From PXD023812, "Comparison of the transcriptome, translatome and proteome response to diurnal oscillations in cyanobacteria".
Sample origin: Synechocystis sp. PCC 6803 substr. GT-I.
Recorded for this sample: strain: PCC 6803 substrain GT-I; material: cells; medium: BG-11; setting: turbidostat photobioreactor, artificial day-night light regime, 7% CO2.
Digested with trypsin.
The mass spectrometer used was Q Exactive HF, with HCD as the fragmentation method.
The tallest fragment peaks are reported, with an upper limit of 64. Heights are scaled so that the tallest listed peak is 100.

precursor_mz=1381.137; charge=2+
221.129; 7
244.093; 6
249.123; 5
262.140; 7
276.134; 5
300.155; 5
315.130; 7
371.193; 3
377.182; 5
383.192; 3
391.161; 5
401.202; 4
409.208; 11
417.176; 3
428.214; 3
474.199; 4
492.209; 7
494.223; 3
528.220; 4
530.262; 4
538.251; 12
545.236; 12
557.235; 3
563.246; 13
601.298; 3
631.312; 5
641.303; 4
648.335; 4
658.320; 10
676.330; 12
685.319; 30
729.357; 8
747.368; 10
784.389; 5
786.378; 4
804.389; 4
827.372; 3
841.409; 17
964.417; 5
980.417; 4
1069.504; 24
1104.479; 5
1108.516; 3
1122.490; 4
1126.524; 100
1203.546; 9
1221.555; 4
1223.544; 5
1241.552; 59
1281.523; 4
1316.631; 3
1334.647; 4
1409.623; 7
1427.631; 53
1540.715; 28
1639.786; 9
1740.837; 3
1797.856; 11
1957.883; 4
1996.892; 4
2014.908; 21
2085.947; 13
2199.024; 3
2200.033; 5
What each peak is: 221.13 = a2, 244.09 = internal QD, 249.12 = b2, 262.14 = y2, 276.13 = internal FQ, 300.16 = internal DAL, 315.13 = internal QDA, 371.19 = internal DALA, 377.18 = b3, 391.16 = internal FQD, 409.21 = y3, 428.21 = internal QDAL, 474.20 = b4-H2O, 492.21 = b4, 538.25 = y4, 545.24 = b5-H2O, 563.25 = b5, 648.34 = a6, 658.32 = b6-H2O, 676.33 = b6, 685.32 = y5, 729.36 = b7-H2O, 747.37 = b7, 784.39 = y6, 786.38 = b8-H2O, 804.39 = b8, 841.41 = y7, 964.42 = b9, 1069.50 = y9, 1104.48 = b11-H2O, 1108.52 = y10-H2O, 1122.49 = b11, 1126.52 = y10, 1203.55 = b12-H2O, 1221.56 = b12, 1223.54 = y11-H2O, 1241.55 = y11, 1316.63 = b13-H2O, 1334.65 = b13, 1409.62 = y12-H2O, 1427.63 = y12, 1540.72 = y13, 1639.79 = y14, 1740.84 = y15, 1797.86 = y16, 1957.88 = y17, 1996.89 = y18-H2O, 2014.91 = y18, 2085.95 = y19, 2199.02 = y20, 2200.03 = y20 13C
Peptide call: TFQDALAGC(cam)GTVIWN(deam)GPMGVFEFDK
Conf.: 0.99
Modified residues: carbamidomethylation on C9 and deamidation on N15
Theoretical neutral mass: 2760.2564 Da
Bonds covered: 21 of 24
Protein: Phosphoglycerate kinase (pgk, P74421)
Location: 307-331